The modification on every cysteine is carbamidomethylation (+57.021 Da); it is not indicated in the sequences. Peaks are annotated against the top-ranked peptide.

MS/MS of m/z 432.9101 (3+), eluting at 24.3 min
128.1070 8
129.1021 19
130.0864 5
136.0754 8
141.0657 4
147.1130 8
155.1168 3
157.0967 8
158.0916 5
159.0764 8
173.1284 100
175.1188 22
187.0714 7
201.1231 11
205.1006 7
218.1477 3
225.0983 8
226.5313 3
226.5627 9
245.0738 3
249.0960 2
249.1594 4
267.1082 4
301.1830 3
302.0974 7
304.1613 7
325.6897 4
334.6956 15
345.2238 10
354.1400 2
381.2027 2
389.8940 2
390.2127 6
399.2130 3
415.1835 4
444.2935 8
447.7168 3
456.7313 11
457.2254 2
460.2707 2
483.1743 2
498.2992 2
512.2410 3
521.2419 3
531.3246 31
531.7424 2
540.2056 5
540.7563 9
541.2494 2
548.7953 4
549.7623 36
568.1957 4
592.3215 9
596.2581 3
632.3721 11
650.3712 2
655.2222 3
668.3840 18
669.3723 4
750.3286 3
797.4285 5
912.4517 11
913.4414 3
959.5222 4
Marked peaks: {"y1 +K": 147.1130, "y2 +A": 218.1477, "y4 +EL": 460.2707, "y8": 959.5222, "y9(2+) +H": 548.7953, "y10(2+) +S": 592.3215, "b2 +IS": 201.1231, "b5 +HEE": 596.2581, "y1-H2O": 129.1021, "y1-NH3": 130.0864, "a2": 173.1284, "internal-SHEE": 483.1743}
Proposed peptide: ISHEELKELAK - confident
Calculated mass: 1295.7085 Da; Mass error: -0.0 ppm; Bond coverage: 7 of 10

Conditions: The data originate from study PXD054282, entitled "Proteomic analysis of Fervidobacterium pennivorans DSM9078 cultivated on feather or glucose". organism=Fervidobacterium pennivorans DSM 9078. Sample conditions: strain: DSM 9078; genome: CP003260. The proteins underwent trypsin digestion. Mass spectrometer: Orbitrap Exploris 480.